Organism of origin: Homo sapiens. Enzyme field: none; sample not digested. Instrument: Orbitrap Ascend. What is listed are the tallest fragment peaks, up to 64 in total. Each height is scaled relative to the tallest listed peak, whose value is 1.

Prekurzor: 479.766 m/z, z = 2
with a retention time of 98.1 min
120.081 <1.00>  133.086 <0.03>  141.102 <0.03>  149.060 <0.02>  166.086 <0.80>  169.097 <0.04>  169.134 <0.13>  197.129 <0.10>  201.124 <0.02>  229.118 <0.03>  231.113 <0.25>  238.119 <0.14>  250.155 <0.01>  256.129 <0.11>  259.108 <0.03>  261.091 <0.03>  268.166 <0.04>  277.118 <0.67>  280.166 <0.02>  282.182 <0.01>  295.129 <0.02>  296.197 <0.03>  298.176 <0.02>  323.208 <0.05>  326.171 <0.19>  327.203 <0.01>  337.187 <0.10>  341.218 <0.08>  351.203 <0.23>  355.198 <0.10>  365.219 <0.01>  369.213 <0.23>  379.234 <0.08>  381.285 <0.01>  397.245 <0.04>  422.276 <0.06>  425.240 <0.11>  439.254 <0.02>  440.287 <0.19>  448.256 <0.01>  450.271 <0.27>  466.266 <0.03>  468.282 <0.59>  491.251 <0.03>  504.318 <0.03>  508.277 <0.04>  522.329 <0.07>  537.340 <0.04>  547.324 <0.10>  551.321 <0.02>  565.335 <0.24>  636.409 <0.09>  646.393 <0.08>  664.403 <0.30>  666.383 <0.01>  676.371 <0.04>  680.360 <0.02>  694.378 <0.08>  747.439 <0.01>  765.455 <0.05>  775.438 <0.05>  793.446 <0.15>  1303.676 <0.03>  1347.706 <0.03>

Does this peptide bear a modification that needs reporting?
No, none.

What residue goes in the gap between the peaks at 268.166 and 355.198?
A residue mass of 87.032, that of serine (S), matches the observed gap of 87.032.

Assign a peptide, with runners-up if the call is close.
VPASLPVEF (high, 95%)

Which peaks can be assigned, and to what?
120.081 is imm(F); 141.102 is PA-CO internal; 166.086 is y1+; 169.097 is PA internal; 169.134 is a2+; 197.129 is b2+; 201.124 is SL internal; 229.118 is VE internal; 238.119 is PAS-H2O internal; 250.155 is b3-H2O+; 256.129 is PAS internal; 268.166 is b3+; 277.118 is y2-H2O+; 280.166 is SLP-H2O internal; 295.129 is y2+; 298.176 is SLP internal; 326.171 is PVE internal; 327.203 is a4+; 337.187 is b4-H2O+; 355.198 is b4+; 369.213 is PASL internal; 397.245 is SLPV internal; 439.254 is LPVE internal; 440.287 is a5+; 450.271 is b5-H2O+; 466.266 is PASLP internal; 468.282 is b5+; 491.251 is y4+; 537.340 is a6+; 547.324 is b6-H2O+; 565.335 is b6+; 636.409 is a7+; 646.393 is b7-H2O+; 664.403 is b7+; 765.455 is a8+; 775.438 is b8-H2O+; 793.446 is b8+

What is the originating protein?
Filamin-A (FLNA, P21333), residues 1560 to 1568.

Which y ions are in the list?
y1, y2 and y4.